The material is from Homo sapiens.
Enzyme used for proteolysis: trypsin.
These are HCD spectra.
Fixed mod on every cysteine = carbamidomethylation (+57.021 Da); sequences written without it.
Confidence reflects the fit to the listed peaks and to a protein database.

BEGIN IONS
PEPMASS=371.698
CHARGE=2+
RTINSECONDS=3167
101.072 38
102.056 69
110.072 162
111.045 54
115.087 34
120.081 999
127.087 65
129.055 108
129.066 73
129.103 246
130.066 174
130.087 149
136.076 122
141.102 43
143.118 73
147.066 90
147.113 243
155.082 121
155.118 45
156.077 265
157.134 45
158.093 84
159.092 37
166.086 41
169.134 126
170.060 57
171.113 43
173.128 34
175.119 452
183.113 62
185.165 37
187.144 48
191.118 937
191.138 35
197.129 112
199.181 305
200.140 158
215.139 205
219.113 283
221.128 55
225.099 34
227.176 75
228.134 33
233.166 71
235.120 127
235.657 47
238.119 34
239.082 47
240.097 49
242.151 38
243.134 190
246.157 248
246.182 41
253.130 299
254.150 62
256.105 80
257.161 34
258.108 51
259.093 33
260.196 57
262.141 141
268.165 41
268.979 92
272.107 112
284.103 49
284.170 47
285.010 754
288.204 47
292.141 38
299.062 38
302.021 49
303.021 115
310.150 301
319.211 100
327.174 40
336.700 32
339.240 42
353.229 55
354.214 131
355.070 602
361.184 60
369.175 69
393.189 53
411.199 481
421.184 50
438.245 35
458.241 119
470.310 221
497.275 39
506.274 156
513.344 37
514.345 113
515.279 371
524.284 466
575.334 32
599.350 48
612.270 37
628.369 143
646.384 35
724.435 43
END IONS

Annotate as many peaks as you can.
110.072 [imm(H)]; 120.081 [imm(F)]; 156.077 [y1+]; 191.118 [a2+]; 219.113 [b2+]; 235.120 [y2-H2O+]; 253.130 [y2+]; 292.141 [y3-H2O+]; 310.150 [y3+]; 327.174 [y6-H2O++]; 393.189 [y4-H2O+]; 411.199 [y4+]; 506.274 [y5-H2O+]; 524.284 [y5+]

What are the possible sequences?
AFLTGPH (very high, 98%)

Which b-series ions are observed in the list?
b2.

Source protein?
Glutathione S-transferase theta-1 (GSTT1, P30711), residues 156 to 162.